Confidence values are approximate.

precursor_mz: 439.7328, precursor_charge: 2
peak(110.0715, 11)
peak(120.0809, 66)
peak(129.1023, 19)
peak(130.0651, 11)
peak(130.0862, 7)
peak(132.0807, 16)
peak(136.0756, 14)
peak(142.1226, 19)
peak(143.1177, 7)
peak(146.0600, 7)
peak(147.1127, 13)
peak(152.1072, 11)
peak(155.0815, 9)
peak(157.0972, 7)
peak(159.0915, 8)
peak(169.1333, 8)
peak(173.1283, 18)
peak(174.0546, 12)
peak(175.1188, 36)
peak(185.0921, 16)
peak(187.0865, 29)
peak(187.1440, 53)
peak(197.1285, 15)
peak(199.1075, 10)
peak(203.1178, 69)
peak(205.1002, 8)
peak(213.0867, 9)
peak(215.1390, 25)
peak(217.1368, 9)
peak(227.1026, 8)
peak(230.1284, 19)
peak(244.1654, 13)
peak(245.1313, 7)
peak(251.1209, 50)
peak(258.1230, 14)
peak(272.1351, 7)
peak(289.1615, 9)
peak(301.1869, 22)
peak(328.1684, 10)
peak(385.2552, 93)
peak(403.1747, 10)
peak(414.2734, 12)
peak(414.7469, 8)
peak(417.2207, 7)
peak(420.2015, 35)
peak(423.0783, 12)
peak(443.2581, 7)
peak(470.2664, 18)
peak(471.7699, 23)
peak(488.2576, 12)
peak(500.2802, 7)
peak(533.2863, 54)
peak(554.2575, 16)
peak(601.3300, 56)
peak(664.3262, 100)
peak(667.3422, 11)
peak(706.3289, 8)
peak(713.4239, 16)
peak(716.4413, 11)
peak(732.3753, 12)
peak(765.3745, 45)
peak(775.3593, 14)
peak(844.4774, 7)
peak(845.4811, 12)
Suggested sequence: LTMLMNR [99%]
Mods: none; Chemical formula: C36H67N11O10S2; Precursor mass error: -0.4 ppm; Explained intensity: 31%; Backbone bonds with an ion: 6 of 6; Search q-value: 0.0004; Source protein: Glutaredoxin-related protein (A0A0F7SM71); Organism: Phaffia rhodozyma
What each peak is: y1 (175.12); y2 (289.16); y3 (420.20); y4 (533.29); y5 (664.33); y6 (765.37); b2 (215.14); y2-NH3 (272.14); y3-NH3 (403.17); b2-H2O (197.13); b3-H2O (328.17); a2 (187.14)

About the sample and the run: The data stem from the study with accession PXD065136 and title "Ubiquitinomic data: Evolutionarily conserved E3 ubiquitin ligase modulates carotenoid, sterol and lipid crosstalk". Organism: Phaffia rhodozyma. Sample details: strain: CBS 6938; material: cells; time: 12 h culture; extract: K-ε-GG ubiquitin remnant peptide enrichment. The digest was prepared with trypsin. Acquisition details: instrument Q Exactive HF-X, fragmentation HCD.